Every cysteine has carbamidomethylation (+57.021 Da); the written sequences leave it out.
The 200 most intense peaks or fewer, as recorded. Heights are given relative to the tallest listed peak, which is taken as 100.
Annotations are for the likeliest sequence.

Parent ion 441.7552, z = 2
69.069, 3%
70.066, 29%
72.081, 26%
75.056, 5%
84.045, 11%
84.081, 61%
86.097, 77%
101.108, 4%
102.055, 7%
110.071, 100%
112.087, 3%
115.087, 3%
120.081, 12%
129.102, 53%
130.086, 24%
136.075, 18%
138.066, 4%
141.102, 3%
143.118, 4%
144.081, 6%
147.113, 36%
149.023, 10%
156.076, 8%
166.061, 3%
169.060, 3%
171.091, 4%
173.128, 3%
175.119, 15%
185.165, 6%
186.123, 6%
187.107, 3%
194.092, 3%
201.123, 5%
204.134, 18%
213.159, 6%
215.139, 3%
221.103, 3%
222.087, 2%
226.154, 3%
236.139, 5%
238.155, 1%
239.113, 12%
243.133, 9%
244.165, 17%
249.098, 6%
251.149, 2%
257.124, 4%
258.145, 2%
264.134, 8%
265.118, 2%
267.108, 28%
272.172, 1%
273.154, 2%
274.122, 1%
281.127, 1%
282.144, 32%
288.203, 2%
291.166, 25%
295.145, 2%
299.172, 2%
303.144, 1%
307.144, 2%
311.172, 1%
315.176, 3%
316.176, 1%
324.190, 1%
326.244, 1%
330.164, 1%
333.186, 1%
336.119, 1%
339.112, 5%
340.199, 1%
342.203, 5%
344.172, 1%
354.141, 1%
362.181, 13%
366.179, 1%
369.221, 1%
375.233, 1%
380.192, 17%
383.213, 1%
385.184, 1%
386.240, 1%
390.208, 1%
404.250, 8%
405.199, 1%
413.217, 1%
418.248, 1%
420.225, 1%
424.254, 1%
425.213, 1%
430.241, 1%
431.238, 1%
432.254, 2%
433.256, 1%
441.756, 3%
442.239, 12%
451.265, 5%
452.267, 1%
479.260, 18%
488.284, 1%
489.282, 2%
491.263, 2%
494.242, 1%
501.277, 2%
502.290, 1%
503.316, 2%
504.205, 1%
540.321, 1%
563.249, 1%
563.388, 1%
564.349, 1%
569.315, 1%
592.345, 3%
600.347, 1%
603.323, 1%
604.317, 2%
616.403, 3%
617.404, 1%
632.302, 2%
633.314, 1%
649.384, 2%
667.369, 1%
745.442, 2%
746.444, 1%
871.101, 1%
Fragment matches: 110.071 immonium H | 86.097 immonium L/I | 84.081 immonium K-NH3 | 129.102 y1-H2O | 147.113 y1 | 267.108 b2 | 72.081 immonium V | 291.166 y3 | 130.086 y1-NH3 | 479.260 b4 | 204.134 y2 | 380.192 b3 | 362.181 b3-H2O | 239.113 a2 | 84.045 immonium E-H2O | 243.133 int(EL) | 404.250 y4 | 102.055 immonium E | 185.165 int(LV-CO) | 213.159 int(LV) | 186.123 y2-H2O | 249.098 b2-H2O | 451.265 a4 | 342.203 int(ELV) | 201.123 int(IS) | 101.108 immonium K | 187.107 y2-NH3 | 215.139 int(EL-CO) | 616.403 y6 | 173.128 int(IS-CO) | 441.756 prec++ | 592.345 b5 | 273.154 y3-H2O | 745.442 y7 | 258.145 int(ISG) | 503.316 y5 | 324.190 int(ELV-H2O) | 564.349 a5 | 386.240 y4-H2O | 326.244 int(LVI) | 452.267 a4 isotope | 746.444 y7 isotope | 617.404 y6 isotope
Assignment: HELVISGK (very high)
Share of listed intensity explained: 69% | Protein match: Putative leucine-rich repeat-containing protein (G4VF95) | Position in protein: 17-24

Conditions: The sample is from Schistosoma mansoni. Experimental condition: material: male head; time: adult, 45 days after mouse infection; sex: male. Digestion was done with trypsin.